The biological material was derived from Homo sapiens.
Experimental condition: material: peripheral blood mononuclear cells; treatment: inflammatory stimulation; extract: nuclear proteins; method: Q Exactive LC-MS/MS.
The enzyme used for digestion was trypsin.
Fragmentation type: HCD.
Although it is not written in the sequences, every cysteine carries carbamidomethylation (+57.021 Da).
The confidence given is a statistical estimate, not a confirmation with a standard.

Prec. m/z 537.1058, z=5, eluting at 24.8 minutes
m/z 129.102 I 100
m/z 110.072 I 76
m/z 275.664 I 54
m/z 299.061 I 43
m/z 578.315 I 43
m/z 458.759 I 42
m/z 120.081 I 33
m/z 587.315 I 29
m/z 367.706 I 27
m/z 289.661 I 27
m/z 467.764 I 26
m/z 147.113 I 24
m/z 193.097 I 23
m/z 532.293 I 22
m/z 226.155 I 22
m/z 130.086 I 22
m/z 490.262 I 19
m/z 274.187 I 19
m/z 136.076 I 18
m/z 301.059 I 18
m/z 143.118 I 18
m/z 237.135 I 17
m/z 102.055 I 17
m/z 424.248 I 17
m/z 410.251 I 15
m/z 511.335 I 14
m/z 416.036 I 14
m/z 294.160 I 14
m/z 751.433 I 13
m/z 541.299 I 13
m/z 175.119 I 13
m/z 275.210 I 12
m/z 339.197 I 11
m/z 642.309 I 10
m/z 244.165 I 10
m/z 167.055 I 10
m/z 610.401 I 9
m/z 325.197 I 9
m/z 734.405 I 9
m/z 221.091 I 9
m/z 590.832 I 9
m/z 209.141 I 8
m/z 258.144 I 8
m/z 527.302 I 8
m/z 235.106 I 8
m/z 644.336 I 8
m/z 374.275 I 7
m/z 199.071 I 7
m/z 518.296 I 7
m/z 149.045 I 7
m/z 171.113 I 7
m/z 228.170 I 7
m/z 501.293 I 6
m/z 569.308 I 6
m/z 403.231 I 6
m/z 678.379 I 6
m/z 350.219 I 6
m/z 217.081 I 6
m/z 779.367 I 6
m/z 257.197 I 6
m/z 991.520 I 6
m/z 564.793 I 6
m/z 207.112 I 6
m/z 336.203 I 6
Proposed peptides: {"LRNGHVGISFVPKETGEHLVHVKK": "99%"}
PTMs: none
Elemental formula: C121H197N37O32
Calculated mass: 2680.4925 Da
Error: +0.0 ppm
Share of listed intensity explained: 64%
Bond coverage: 12 of 23
Species: Homo sapiens
Residues the ladder does not order: L1-H5, P12-L19
Annotation: 147.11 (y1); 275.21 (y2); 374.28 (y3); 511.34 (y4); 610.40 (y5); 751.43 (y13^2); 578.32 (b5); 289.66 (b5^2); 339.20 (b6^2); 734.41 (b7); 367.71 (b7^2); 424.25 (b8^2); 467.76 (b9^2); 541.30 (b10^2); 590.83 (b11^2); 129.10 (y1-H2O); 130.09 (y1-NH3); 257.20 (y2-H2O); 458.76 (b9-H2O^2); 532.29 (b10-H2O^2); 143.12 (internal GI-CO); 171.11 (internal GI); 207.11 (internal SF-CO); 209.14 (internal HV-CO); 226.16 (internal PK); 228.17 (internal VK); 235.11 (internal SF); 237.14 (internal HV); 258.14 (internal KE); 336.20 (internal VHV); 350.22 (internal HLV); 642.31 (internal PKETGE); 102.06 (imm E); 110.07 (imm H); 120.08 (imm F)